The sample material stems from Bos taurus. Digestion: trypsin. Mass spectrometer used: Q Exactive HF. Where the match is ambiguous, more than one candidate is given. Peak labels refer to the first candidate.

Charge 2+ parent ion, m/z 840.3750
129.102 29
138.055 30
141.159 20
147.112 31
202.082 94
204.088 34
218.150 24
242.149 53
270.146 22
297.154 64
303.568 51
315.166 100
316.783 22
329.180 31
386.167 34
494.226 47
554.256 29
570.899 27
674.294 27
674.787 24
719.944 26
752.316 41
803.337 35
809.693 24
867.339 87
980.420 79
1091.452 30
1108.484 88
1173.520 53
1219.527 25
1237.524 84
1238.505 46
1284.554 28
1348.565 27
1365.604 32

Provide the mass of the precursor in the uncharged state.
Result 1678.735 Da; calc: (m/z − 1.00728) × 2.

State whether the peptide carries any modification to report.
Yes; oxidation on M11.

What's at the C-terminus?
Lysine, symbol K.

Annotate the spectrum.
129.102: y(1)-H2O, 147.112: y(1), 202.082: b(2), 218.150: y(2), 242.149: LQ internal, 297.154: b(3)-H2O, 315.166: b(3), 329.180: y(3)-H2O, 386.167: QEQ internal, 494.226: y(4), 554.256: b(5)-H2O, 674.294: y(11)-H2O++, 674.787: y(11)-NH3++, 752.316: y(6), 803.337: y(7)-CH4SO, 867.339: y(7), 980.420: y(8), 1091.452: y(9)-NH3, 1108.484: y(9), 1173.520: y(10)-CH4SO, 1237.524: y(10), 1348.565: y(11)-NH3

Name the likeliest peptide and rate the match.
NSLQEQLDEEM[Oxidation]EAK (99%)

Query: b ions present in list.
b2 and b3.

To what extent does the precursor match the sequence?
The m/z calculates to 840.3751, so the error is -0.1 ppm.

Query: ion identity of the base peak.
m/z 315.166 is b(3): the first 3 residues (NSL), charge 1+.

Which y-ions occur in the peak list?
y1, y2, y4, y6, y7, y8, y9 and y10.